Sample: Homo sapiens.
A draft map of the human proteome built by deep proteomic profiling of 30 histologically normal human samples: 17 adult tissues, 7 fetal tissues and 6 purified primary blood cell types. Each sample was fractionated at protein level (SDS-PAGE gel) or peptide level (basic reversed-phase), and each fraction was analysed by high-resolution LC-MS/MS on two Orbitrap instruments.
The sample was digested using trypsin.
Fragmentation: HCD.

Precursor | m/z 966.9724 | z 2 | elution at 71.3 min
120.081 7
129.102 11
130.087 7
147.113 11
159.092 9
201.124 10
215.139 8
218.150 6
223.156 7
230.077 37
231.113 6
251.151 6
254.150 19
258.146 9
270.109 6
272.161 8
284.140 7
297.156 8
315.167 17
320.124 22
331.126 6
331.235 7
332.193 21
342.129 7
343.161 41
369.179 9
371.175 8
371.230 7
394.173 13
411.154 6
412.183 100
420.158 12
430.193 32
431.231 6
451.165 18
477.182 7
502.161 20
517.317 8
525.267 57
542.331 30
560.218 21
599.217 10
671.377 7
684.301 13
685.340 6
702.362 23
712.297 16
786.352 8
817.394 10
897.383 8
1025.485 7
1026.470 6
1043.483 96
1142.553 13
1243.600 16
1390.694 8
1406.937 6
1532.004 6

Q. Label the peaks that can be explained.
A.
- 147.113: y1 +K
- 332.193: y3 +GQ
- 542.331: y5 +PI
- 702.362: y6 +C[+57.0215]
- 817.394: y7 +D
- 1043.483: y9 +PE
- 1142.553: y10 +V
- 1243.600: y11 +T
- 230.077: b2 +[+43.0058]-DA
- 343.161: b3 +L
- 430.193: b4 +S
- 129.102: y1-H2O
- 130.087: y1-NH3
- 258.146: y2-NH3
- 685.340: y6-NH3
- 412.183: b4-H2O
- 525.267: b5-H2O
- 315.167: a3
- 201.124: internal LS
- 254.150: internal ALS-H2O
- 272.161: internal ALS
- 342.129: internal PED
- 371.175: internal C[+57.0215]PI
- 502.161: internal PEDC[+57.0215]
- 599.217: internal PEDC[+57.0215]P
- 712.297: internal PEDC[+57.0215]PI
- 120.081: F immonium

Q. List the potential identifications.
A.
1) [+43.0058]-DALSLFTVPEDC[+57.0215]PIGQK (very high)

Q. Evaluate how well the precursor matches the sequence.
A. The deviation from the calculated m/z of 966.9722 is +0.2 ppm.